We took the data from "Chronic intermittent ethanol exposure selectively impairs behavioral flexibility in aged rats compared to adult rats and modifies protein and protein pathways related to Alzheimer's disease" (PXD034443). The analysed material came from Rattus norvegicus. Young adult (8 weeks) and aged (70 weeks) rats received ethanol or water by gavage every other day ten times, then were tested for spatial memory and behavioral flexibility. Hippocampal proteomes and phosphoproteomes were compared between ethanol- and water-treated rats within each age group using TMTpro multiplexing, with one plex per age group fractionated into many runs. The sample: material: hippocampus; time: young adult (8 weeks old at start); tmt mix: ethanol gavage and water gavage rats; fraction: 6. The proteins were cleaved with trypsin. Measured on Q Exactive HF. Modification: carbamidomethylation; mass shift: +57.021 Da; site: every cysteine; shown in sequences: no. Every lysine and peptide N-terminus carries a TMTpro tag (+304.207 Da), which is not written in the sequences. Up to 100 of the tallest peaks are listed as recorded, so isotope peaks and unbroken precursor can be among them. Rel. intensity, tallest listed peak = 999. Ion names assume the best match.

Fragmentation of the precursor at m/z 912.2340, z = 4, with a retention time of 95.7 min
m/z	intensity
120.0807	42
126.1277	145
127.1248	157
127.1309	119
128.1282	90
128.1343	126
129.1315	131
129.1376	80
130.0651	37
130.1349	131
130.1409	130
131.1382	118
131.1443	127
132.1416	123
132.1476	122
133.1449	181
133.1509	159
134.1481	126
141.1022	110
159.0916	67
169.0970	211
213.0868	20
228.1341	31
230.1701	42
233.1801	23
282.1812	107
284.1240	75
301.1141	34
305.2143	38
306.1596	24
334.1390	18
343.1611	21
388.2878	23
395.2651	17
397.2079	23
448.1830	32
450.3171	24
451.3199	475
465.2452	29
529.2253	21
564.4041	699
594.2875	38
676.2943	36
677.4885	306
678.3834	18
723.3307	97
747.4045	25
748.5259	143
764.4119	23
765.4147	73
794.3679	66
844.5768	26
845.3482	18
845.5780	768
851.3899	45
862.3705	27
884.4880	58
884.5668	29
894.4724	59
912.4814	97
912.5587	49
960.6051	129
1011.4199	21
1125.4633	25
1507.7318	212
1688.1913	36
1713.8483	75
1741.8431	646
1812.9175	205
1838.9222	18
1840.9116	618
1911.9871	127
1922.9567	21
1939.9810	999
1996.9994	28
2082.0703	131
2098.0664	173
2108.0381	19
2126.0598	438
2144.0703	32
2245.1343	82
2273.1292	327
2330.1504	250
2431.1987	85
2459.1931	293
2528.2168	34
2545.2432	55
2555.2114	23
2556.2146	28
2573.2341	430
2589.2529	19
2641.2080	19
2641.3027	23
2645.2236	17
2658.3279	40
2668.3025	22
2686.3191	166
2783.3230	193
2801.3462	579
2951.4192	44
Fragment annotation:
- 451.3199: y1
- 564.4041: y2
- 677.4885: y3
- 748.5259: y4
- 845.5780: y5
- 960.6051: y6
- 465.2452: b1
- 594.2875: b2
- 723.3307: b3
- 794.3679: b4
- 851.3899: b5
- 1011.4199: b6
- 1125.4633: b8
- 1507.7318: b11
- 1741.8431: b13
- 1840.9116: b14
- 1939.9810: b15
- 2126.0598: b16
- 2273.1292: b17
- 2330.1504: b18
- 2459.1931: b19
- 2573.2341: b20
- 2686.3191: b21
- 2801.3462: b22
- 1922.9567: b15-NH3
- 2108.0381: b16-H2O
- 2555.2114: b20-H2O
- 2668.3025: b21-H2O
- 2783.3230: b22-H2O
- 2951.4192: b24-H2O
- 1713.8483: a13
- 1812.9175: a14
- 1911.9871: a15
- 2098.0664: a16
- 2245.1343: a17
- 2431.1987: a19
- 2545.2432: a20
- 2658.3279: a21
- 141.1022: int(PA-CO)
- 169.0970: int(PA)
- 213.0868: int(DP)
- 228.1341: int(NL)
- 282.1812: int(PAI)
- 284.1240: int(DPA)
- 301.1141: int(GEN)
- 334.1390: int(FGE)
- 343.1611: int(NLD)
- 395.2651: int(PAIL)
- 397.2079: int(LDPA)
- 448.1830: int(FGEN)
- 120.0807: immonium F
- 159.0916: immonium W
- 305.2143: intact tag
- 126.1277: tag reporter
- 127.1248: tag reporter
- 127.1309: tag reporter
- 128.1282: tag reporter
- 128.1343: tag reporter
- 129.1315: tag reporter
- 129.1376: tag reporter
- 130.1349: tag reporter
- 130.1409: tag reporter
- 131.1382: tag reporter
- 131.1443: tag reporter
- 132.1416: tag reporter
- 132.1476: tag reporter
- 133.1449: tag reporter
- 133.1509: tag reporter
- 134.1481: tag reporter
- 2556.2146: b20-H2O M+1
Potential peptides:
1. CEEAGCGGLLRPHVVWFGENLDPAILK, very strong, 99%
Modifications: only the fixed ones | Molecular formula: C151[13C]14H259N39[15N]4O45S2 | Precursor error: -0.7 ppm | Cleavages seen: 22 of 26 | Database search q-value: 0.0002 | Source protein: NAD-dependent protein deacylase sirtuin-5, mitochondrial (Sirt5, Q68FX9) | Taxon: Rattus norvegicus | Neutral mass: 3644.907 Da | Residues whose order the peaks leave open: L9-R11, P12-H13